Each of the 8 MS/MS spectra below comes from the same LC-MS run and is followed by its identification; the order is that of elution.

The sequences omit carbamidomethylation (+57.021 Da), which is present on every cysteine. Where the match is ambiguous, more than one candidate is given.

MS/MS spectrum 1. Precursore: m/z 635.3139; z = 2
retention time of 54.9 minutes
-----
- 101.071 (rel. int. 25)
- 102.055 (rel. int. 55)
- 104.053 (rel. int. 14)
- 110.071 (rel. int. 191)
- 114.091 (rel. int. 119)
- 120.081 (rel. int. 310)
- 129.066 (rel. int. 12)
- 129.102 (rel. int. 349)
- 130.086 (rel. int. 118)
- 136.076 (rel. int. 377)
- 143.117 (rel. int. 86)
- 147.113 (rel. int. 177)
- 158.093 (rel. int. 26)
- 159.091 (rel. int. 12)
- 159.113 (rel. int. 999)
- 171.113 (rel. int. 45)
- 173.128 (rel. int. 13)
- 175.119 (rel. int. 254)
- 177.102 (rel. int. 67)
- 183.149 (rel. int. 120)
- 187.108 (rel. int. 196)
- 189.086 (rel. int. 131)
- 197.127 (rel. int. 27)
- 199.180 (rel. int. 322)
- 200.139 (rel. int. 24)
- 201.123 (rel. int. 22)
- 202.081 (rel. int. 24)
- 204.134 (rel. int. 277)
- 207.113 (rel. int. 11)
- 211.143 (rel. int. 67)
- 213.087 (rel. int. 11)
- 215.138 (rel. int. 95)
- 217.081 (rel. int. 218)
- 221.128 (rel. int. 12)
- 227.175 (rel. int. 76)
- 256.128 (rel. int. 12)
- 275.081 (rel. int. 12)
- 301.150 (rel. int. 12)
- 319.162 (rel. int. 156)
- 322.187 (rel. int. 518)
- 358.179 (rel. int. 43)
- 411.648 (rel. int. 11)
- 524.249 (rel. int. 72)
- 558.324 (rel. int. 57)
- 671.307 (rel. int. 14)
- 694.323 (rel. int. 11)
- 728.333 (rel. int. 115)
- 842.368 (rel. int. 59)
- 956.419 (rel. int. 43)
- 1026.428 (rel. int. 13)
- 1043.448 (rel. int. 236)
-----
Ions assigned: imm. F (120.081); y1-17 (158.093); y1 (175.119); a2 (199.180); b2 (227.175); y2 (322.187); y4 (524.249); y5 (671.307); y6 (728.333); y7 (842.368); y8 (956.419); y9-17 (1026.428); y9 (1043.448)
Candidates:
1. LLSNNGFSDFR - very high, 99%
PTMs: none
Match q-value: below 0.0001
Stretches of unproven order: S8-D9

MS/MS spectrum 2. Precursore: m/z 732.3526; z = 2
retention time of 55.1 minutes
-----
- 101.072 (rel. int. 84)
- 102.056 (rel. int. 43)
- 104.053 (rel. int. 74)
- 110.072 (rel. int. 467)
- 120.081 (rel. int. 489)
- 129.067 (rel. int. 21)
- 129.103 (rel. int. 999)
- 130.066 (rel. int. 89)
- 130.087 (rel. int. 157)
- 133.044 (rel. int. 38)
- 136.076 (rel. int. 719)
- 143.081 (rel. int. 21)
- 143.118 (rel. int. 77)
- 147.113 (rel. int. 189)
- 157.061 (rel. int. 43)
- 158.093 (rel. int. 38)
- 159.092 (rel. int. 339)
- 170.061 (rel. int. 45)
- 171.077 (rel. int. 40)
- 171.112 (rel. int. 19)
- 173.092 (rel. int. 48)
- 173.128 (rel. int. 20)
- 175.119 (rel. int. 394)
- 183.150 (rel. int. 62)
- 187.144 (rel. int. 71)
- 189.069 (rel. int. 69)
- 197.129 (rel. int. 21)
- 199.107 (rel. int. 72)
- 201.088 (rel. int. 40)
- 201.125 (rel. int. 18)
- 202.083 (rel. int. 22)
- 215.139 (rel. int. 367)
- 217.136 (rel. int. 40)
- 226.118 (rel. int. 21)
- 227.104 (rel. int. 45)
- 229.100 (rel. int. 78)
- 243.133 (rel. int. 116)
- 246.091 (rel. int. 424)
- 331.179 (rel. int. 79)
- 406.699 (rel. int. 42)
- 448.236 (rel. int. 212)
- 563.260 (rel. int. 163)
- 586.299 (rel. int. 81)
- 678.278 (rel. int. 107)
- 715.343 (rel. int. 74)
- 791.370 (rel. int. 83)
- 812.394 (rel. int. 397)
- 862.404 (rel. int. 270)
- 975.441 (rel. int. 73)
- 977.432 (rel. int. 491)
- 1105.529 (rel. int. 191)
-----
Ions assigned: imm. M (104.053); y1-17 (158.093); y1 (175.119); b2 (189.069); b3 (246.091); y4 (448.236); y5 (563.260); y6 (678.278); y7 (791.370); y8 (862.404); y9 (977.432); y10 (1105.529)
Candidates:
1. MGGLKDAIDDMAAR - very high, 99%
PTMs: none
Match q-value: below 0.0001
Stretches of unproven order: M1-G2, M11-A13

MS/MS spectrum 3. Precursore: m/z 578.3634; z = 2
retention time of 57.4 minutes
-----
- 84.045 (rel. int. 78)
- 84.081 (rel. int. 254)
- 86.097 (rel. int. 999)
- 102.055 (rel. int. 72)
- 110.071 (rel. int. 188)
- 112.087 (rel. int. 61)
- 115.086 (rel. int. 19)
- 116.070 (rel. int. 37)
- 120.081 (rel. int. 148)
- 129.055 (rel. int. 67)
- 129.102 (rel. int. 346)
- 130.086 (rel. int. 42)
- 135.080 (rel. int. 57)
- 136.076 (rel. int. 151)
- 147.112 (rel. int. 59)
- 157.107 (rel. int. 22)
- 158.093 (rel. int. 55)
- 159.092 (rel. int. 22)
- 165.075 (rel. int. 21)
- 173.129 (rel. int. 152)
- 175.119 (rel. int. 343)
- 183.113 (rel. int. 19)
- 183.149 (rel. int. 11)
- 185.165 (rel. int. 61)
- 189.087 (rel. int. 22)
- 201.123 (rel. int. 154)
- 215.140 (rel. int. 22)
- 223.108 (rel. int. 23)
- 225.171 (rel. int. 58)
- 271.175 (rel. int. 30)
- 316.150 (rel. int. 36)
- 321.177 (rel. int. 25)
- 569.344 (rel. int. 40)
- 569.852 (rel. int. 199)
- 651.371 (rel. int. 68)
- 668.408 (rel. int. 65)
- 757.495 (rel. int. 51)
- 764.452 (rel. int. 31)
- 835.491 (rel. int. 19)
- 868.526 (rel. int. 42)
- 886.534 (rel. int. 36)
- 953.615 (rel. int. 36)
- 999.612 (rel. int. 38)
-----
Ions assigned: imm. E-18 (84.045); imm. L/I (86.097); imm. E (102.055); imm. R-17 (112.087); y1-18 (157.107); y1-17 (158.093); int(LS-28) (173.129); y1 (175.119); int(LS-18) (183.113); int(LS) (201.123); y2-17 (271.175); b5 (569.344); parent-17^2 (569.852); b6 (668.408); y7 (757.495); b8 (868.526); y8 (886.534); y9 (999.612)
Candidates:
1. RLEGLVLSIR - very high, 99%
PTMs: none
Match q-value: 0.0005
Stretches of unproven order: G4-L5, L7-S8

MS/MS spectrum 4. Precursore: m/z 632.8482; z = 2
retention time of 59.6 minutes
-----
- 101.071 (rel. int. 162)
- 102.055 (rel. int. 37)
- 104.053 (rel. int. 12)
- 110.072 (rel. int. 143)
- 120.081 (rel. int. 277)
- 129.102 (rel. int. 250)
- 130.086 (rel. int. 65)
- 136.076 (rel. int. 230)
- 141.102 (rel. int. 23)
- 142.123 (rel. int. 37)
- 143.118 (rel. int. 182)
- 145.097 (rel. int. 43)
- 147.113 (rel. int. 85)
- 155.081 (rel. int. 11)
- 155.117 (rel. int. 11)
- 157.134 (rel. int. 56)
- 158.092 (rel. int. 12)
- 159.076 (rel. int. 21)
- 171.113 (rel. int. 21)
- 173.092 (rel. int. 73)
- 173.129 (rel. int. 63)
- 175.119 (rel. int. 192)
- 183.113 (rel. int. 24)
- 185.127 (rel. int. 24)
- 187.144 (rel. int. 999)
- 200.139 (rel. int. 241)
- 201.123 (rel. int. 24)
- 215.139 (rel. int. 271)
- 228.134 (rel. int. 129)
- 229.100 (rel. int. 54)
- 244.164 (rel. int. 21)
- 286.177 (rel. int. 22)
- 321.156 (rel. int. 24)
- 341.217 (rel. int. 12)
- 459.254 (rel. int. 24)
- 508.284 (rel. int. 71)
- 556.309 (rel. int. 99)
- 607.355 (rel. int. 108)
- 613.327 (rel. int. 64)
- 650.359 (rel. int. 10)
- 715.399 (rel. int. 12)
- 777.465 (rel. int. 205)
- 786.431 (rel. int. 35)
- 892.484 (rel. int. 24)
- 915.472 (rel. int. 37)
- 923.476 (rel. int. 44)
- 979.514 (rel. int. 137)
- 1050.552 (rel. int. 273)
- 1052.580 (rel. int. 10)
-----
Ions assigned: imm. Y (136.076); int(GI-28) (143.118); int(IA-28) (157.134); y1-17 (158.092); int(AS) (159.076); int(GI) (171.113); y1 (175.119); int(IA) (185.127); a2 (187.144); b2 (215.139); b3 (286.177); y2-17 (321.156); y4 (508.284); y5 (607.355); y7 (777.465); y8 (892.484); y9 (979.514); y10 (1050.552)
Candidates:
1. TIASDGIVGLYR - very high, 99%
PTMs: none
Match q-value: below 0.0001
Stretches of unproven order: T1-I2, G6-I7, G9-Y11

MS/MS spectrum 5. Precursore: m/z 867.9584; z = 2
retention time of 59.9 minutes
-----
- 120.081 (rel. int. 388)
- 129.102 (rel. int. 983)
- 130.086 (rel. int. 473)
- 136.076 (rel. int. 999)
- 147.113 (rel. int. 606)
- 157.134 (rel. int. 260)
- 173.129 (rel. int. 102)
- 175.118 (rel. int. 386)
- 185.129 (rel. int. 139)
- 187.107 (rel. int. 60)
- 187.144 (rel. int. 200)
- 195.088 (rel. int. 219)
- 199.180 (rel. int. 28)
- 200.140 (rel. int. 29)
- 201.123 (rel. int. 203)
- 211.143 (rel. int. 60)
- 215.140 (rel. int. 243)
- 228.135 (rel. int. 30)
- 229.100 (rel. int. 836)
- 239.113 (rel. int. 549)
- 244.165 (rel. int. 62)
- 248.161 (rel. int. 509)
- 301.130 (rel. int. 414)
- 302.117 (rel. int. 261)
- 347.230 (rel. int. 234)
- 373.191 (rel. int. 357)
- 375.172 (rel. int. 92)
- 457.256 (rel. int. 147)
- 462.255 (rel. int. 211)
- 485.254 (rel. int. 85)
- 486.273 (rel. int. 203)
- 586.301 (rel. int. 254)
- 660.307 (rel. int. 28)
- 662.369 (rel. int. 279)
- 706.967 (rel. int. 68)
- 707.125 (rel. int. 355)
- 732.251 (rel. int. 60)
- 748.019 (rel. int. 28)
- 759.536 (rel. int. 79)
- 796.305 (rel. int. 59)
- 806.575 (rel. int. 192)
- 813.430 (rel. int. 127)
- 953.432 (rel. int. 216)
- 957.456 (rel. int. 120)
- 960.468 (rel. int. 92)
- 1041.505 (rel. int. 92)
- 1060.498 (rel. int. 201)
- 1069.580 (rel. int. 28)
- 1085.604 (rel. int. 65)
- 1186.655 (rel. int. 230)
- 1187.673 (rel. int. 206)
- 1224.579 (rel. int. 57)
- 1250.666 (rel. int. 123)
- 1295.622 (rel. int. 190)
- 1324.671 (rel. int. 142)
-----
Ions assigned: y1-18 (129.102); y1-17 (130.086); imm. Y (136.076); y1 (147.113); a2 (157.134); b2 (185.129); y2 (248.161); y3 (347.230); int(LNM(ox)) (375.172); a4 (457.256); y4 (462.255); b4 (485.254); b5 (586.301); y6 (662.369); b7 (813.430); b8 (960.468); y11 (1250.666)
Candidates:
1. AIYHTLNM(ox)LSLDVTK - very high, 99%
PTMs: oxidation on M8
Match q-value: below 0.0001
Stretches of unproven order: A1-I2, Y3-H4, L6-N7, S10-L11

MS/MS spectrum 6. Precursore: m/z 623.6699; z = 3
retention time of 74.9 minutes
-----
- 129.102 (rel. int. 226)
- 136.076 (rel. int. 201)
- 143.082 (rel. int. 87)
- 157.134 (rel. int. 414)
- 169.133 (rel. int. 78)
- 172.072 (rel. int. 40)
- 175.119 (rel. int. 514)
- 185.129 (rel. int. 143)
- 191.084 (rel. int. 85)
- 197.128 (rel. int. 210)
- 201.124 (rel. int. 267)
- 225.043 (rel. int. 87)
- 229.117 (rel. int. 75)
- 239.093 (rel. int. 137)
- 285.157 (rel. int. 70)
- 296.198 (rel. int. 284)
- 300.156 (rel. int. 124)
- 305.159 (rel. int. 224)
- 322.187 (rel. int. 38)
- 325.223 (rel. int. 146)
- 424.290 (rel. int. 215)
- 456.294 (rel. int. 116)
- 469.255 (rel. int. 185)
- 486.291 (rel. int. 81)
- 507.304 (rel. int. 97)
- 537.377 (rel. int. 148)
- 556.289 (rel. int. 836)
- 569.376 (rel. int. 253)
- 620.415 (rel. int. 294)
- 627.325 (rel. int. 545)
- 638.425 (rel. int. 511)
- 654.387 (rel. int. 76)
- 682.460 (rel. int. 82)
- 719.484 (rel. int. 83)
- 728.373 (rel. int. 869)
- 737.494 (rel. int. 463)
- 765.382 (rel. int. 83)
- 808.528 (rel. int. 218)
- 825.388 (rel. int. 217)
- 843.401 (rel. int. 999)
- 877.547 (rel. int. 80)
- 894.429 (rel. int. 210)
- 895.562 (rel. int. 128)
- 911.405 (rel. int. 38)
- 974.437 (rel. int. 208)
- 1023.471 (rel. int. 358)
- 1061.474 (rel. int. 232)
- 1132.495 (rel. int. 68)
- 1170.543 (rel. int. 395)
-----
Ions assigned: int(PV-28) (169.133); y1 (175.119); int(PV) (197.128); int(TV) (201.124); int(PVV) (296.198); y2-17 (305.159); y2 (322.187); b3 (325.223); b4 (424.290); y3 (469.255); b5 (537.377); y4 (556.289); b6-18 (620.415); y5 (627.325); b6 (638.425); b7-18 (719.484); y6 (728.373); b7 (737.494); b8 (808.528); y7-18 (825.388); y7 (843.401); b9-18 (877.547); b9 (895.562); y8 (974.437); y9 (1061.474); y10 (1132.495)
Candidates:
1. KPVVLTVASMDTASFFR - very high, 99%
PTMs: none
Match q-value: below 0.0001
Stretches of unproven order: K1-V3

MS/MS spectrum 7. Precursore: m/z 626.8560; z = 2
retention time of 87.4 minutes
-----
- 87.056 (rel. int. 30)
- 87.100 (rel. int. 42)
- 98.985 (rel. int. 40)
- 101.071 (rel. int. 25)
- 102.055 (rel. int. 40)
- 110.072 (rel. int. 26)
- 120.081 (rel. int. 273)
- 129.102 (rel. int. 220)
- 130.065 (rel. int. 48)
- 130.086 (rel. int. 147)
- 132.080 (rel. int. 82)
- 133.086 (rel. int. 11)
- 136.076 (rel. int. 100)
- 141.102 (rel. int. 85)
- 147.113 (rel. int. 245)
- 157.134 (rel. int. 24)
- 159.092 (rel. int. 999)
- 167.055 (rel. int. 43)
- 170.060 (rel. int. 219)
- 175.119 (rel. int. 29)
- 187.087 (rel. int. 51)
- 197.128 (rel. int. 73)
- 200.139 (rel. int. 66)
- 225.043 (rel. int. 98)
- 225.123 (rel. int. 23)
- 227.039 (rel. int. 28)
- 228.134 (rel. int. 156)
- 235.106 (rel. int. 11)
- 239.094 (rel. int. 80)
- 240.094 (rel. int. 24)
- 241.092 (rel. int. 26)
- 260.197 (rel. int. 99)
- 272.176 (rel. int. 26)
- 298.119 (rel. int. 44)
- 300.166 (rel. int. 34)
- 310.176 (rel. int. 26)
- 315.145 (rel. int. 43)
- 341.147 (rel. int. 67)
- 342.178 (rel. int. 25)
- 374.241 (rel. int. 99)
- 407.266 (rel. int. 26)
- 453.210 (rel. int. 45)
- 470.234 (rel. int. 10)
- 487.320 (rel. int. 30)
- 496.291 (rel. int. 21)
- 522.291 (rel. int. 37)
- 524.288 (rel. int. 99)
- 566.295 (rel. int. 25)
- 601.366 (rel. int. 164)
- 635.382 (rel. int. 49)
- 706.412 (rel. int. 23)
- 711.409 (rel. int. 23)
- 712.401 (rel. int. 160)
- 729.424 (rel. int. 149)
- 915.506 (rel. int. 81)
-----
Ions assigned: imm. N (87.056); imm. Q (101.071); y1-18 (129.102); y1-17 (130.086); y1 (147.113); imm. W (159.092); a2 (197.128); int(NL-28) (200.139); b2 (225.123); int(NL) (228.134); y2 (260.197); int(WQ) (315.145); int(NLN) (342.178); y3 (374.241); int(QNLN) (470.234); y4 (487.320); a4 (496.291); b4 (524.288); y5 (601.366); y6-17 (712.401); y6 (729.424); y7 (915.506)
Candidates:
1. (pyro)-QLLWQNLNIK - very high, 99%
PTMs: cyclisation to pyroglutamate on the N-terminus
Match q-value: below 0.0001
Stretches of unproven order: Q1-L2

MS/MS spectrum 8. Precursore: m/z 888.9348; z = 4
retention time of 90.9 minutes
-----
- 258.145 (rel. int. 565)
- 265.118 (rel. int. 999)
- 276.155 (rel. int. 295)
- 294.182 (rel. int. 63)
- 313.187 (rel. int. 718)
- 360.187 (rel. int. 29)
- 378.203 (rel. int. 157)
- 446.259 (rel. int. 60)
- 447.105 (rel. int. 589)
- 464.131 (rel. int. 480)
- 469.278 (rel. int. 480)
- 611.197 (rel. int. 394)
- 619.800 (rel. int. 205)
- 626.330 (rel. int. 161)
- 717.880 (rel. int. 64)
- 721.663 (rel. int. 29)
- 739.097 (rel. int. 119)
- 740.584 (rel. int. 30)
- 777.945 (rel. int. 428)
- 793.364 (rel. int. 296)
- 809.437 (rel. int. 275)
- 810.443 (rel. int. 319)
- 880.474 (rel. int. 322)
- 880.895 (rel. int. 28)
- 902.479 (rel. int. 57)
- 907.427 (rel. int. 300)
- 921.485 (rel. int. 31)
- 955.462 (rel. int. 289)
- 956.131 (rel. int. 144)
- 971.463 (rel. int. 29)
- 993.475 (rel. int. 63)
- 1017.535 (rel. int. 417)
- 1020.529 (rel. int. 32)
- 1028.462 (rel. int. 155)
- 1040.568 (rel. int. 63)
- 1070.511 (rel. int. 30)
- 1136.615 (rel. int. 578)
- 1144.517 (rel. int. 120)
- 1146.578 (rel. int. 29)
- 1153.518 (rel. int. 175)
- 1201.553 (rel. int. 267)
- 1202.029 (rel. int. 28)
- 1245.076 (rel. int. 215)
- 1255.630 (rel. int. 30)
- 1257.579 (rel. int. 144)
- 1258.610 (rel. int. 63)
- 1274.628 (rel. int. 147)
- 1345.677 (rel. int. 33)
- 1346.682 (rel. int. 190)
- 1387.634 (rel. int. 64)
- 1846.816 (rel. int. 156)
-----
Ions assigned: y2-18 (258.145); b2 (265.118); y2 (276.155); int(LQA) (313.187); b3-18 (360.187); b3 (378.203); y4 (446.259); y7 (809.437); y8 (880.474); y9 (1017.535); y10 (1146.578); y11 (1274.628); y12 (1345.677)
Candidates:
1. TYLQALPYFDRLDYVSMMAQEHAYSLAVEK - high, 90%
PTMs: none
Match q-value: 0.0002
Stretches of unproven order: T1-Y2, Q4-M18, Y24-L26, A27-V28, E29-K30

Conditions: Sample source (organism): Arabidopsis thaliana. Protease used: trypsin. Source instrument: Q Exactive.